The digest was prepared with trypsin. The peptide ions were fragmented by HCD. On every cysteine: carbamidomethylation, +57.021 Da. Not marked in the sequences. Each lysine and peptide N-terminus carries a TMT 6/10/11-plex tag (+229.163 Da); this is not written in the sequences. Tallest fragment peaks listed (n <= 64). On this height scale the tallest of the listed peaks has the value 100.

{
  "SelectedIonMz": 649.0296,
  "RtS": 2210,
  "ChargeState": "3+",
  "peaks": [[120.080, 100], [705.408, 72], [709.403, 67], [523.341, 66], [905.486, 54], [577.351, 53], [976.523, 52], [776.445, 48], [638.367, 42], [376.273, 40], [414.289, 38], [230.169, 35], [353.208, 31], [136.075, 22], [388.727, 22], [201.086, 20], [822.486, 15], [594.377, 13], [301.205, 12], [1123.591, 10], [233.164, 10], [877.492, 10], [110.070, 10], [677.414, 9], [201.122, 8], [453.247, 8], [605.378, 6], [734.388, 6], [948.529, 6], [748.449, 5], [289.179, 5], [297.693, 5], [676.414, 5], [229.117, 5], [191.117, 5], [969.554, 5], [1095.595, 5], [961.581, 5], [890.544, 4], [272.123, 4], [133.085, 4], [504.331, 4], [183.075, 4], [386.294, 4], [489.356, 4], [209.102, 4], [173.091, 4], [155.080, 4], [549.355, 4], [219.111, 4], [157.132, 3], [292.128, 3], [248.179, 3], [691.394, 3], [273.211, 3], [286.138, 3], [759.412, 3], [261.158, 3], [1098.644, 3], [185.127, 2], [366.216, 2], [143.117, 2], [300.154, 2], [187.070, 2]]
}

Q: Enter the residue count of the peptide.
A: A total of 13 residues.

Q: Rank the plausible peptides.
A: ALYQAEAFIADFK [99%]

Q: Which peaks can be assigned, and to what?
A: 376.273 (y1); 523.341 (y2); 638.367 (y3); 709.403 (y4); 822.486 (y5); 969.554 (y6); 301.205 (b1); 414.289 (b2); 577.351 (b3); 705.408 (b4); 776.445 (b5); 905.486 (b6); 976.523 (b7); 1123.591 (b8); 691.394 (y4-18); 759.412 (b5-17); 273.211 (a1); 386.294 (a2); 549.355 (a3); 677.414 (a4); 748.449 (a5); 877.492 (a6); 948.529 (a7); 1095.595 (a8); 157.132 (int. IA-28); 173.091 (int. AE-28); 183.075 (int. AE-18); 185.127 (int. IA); 187.070 (int. AD); 191.117 (int. AF-28); 201.086 (int. AE); 219.111 (int. AF); 233.164 (int. FI-28); 261.158 (int. FI); 272.123 (int. AEA); 292.128 (int. YQ); 300.154 (int. IAD); 120.080 (imm. F); 136.075 (imm. Y); 230.169 (whole tag)